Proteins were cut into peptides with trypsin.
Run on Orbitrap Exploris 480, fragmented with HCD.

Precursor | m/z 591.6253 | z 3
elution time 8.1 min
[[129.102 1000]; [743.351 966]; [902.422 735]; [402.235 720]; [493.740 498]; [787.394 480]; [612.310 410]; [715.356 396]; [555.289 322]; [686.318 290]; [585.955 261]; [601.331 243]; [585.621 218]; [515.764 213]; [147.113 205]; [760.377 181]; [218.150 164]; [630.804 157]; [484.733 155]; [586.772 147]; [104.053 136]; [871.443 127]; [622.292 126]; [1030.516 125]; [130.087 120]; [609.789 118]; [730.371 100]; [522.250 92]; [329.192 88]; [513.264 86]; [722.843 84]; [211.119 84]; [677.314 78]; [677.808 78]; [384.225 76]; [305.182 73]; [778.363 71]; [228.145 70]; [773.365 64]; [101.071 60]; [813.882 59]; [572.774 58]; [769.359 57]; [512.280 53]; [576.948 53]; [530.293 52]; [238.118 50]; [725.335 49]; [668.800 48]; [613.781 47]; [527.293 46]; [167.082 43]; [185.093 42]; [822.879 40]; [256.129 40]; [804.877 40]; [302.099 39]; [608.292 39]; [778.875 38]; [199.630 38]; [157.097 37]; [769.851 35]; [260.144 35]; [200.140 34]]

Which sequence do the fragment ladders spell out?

At charge 3+, a precursor m/z of 591.6253 gives a neutral mass of 1771.854 Da.

For the y series, read from the C-terminus and start from water plus a proton (19.018):
y1 147.113: +128.095 = K
y2 218.150: +71.037 = A
y3 305.182: +87.032 = S
y4 402.235: +97.053 = P
y5 530.293: +128.058 = Q
y6 601.331: +71.038 = A
y7 730.371: +129.040 = E
y8 787.394: +57.023 = G
y9 902.422: +115.028 = D
y10 1030.516: +128.094 = K
From the final y ion to the full peptide (MH+): 742.35 = unidentified residues

Start at 1.007 (a proton) and follow the b series from the N-terminus:
b2 228.145: +227.138 = a mass that would fit A + R, or L/I + N, or Q + V
b3 329.192: +101.047 = T
b5 555.289: +226.097 = a mass that would fit E + P
b6 612.310: +57.021 = G
b7 743.351: +131.041 = M
b8 871.443: +128.092 = K

These singly charged ions give only part of the sequence: [227.138 Da]T[226.097 Da]GMKDGEAQPSAK.

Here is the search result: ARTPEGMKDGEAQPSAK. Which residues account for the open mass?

227.138 Da is AR, whose residues add up to 227.138.
226.097 Da is PE, whose residues add up to 226.095.
Total: 1771.852 Da calculated, 1771.854 Da from the precursor.

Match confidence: 99%
Peak labels: immonium Q (101.071), immonium M (104.053), y1-H2O (129.102), y1-NH3 (130.087), y1 (147.113), int. PS-CO (157.097), int. PS-H2O (167.082), int. PS (185.093), y2-H2O (200.140), b2-NH3 (211.119), y2 (218.150), b2 (228.145), int. PSA-H2O (238.118), int. PSA (256.129), int. MK (260.144), int. DGE (302.099), y3 (305.182), b3 (329.192), y4-H2O (384.225), y4 (402.235), b9-H2O++ (484.733), b9++ (493.740), y5-H2O (512.280), y5-NH3 (513.264), y10++ (515.764), b10++ (522.250), a5 (527.293), y5 (530.293), b5 (555.289), y11-NH3++ (572.774), parent-H2O+++ (585.621), parent-NH3+++ (585.955), b11++ (586.772), y6 (601.331), y12++ (609.789), b6 (612.310), b12-NH3++ (613.781), b12++ (622.292), b13-H2O++ (677.314), b13-NH3++ (677.808), b13++ (686.318), a7 (715.356), y14++ (722.843), b7-H2O (725.335), y7 (730.371), b7 (743.351), b15-H2O++ (769.359), b15-NH3++ (769.851), y15++ (773.365), b15++ (778.363), y8 (787.394), b16-H2O++ (804.877), b16++ (813.882), b8 (871.443), y9 (902.422), y10 (1030.516)